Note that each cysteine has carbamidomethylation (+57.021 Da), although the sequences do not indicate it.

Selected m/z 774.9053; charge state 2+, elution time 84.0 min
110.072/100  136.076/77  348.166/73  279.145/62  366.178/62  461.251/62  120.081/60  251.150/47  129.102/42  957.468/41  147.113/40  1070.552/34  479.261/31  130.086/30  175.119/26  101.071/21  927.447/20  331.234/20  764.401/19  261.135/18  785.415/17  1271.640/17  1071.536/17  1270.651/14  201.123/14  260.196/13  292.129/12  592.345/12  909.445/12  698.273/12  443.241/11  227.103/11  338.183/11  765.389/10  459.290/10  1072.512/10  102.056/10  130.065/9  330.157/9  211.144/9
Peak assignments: y1+ +K 147.113, y2+ +I 260.196, y3+ +A 331.234, y4+ +Q 459.290, y6+ +YY 785.415, y8+ +GD 957.468, y9+ +L 1070.552, b2+ +(+27.99)-LH 279.145, b3+ +S 366.178, b4+ +L 479.261, b5+ +L 592.345, b7+ +GD 764.401, y1-H2O+ 129.102, y1-NH3+ 130.086, b2-H2O+ 261.135, b3-H2O+ 348.166, b4-H2O+ 461.251, b8-H2O+ 909.445, b9-H2O+ 1072.512, a2+ 251.150, a3+ 338.183, SL internal 201.123, YQ internal 292.129, imm(Q) 101.071, imm(H) 110.072, imm(Y) 136.076
Rank 1: (+27.99)-LHSLLGDYYQAIK
P(correct): 0.90
PTMs: formylation on the N-terminus
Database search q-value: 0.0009
Protein: Eukaryotic translation initiation factor 3 subunit L (EIF3L, Q9Y262)
Measured neutral mass: 1547.796 Da
Order not shown by the fragments: L1-H2, G6-D7

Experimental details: Species: Homo sapiens. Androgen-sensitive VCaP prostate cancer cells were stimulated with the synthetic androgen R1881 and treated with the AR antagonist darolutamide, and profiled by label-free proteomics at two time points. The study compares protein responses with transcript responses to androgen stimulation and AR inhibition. Sample conditions: strain: VCaP; material: prostate cancer cell line. Proteins were cut into peptides with trypsin. Precursors were fragmented using HCD; instrument: Q Exactive Plus.